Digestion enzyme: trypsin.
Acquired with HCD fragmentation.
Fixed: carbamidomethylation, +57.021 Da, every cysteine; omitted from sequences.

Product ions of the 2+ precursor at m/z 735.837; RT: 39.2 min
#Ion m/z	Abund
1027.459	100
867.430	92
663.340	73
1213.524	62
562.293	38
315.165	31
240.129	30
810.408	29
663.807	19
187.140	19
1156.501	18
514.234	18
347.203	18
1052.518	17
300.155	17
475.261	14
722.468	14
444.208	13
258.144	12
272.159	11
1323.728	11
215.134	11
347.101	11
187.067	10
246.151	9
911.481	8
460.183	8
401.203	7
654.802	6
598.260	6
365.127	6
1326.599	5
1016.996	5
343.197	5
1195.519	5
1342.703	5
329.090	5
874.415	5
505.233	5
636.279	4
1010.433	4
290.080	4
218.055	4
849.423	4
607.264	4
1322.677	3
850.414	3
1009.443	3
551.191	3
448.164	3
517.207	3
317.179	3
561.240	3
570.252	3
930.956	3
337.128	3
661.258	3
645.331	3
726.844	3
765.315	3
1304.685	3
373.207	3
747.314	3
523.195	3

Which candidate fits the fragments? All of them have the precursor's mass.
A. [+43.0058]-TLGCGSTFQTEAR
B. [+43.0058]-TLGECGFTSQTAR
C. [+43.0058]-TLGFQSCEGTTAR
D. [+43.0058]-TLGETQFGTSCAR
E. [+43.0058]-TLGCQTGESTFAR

[+43.0058]-TLGECGFTSQTAR, candidate B. Per candidate, the matched b and y ions number 7 for A, 17 for B, 9 for C, 10 for D and 7 for E.

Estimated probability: 0.99
Fragment annotation: y3 (347.203); y4 (475.261); y5 (562.293); y6 (663.340); y7 (810.408); y8 (867.430); y9 (1027.459); y9(2+) (514.234); y10 (1156.501); y11 (1213.524); y11(2+) (607.264); y12 (1326.599); y12(2+) (663.807); b2 (258.144); b3 (315.165); b4 (444.208); b6 (661.258); y6-H2O (645.331); y8-H2O (849.423); y9-H2O (1009.443); y9-NH3 (1010.433); y9-H2O(2+) (505.233); y11-H2O (1195.519); y11-H2O(2+) (598.260); y12-H2O(2+) (654.802); int(EC) (290.080); int(LGE) (300.155); int(GEC-H2O) (329.090); int(GEC) (347.101); int(CGF) (365.127); int(LGEC) (460.183)